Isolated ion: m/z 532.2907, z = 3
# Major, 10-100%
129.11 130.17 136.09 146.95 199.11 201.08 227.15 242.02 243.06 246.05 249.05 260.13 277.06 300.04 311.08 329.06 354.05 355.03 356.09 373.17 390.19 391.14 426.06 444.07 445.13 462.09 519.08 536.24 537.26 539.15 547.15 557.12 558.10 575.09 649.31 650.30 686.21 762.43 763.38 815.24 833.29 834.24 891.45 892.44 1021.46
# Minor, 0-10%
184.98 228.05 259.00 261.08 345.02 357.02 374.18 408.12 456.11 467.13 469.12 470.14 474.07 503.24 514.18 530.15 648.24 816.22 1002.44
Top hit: SGTTDIEELIYILK (prob. 0.99)
Modifications: none; Chemical formula: C72H119N15O25; Monoisotopic mass: 1593.8502 Da; Error: +0.1 ppm; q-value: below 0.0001; Species: Trichodesmium erythraeum
Annotated peaks:
536.24  y4
649.31  y5
444.07  b5-H2O
260.13  y2
762.43  y6
891.45  y7
537.26  y4 isotope
373.17  y3
650.30  y5 isotope
557.12  b6-H2O
462.09  b5
892.44  y7 isotope
815.24  b8-H2O
146.95  y1
575.09  b6
136.09  imm. Y
686.21  b7-H2O
243.06  y2-NH3
329.06  b4-H2O
246.05  b3
558.10  b6-H2O isotope
833.29  b8
445.13  b5-H2O isotope
547.15  a6
374.18  y3 isotope
408.12  b8-H2O++
530.15  b10++
1002.44  y8-H2O
816.22  b8-H2O isotope
474.07  b9++

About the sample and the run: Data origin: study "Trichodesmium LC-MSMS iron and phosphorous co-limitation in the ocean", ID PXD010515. The analysed material came from Trichodesmium erythraeum IMS101. Recorded for this sample: strain: IMS101. Proteins were proteolysed with trypsin. The mass spectrometer was Orbitrap Fusion. Low-resolution MS/MS; allow 0.5 m/z on fragment masses.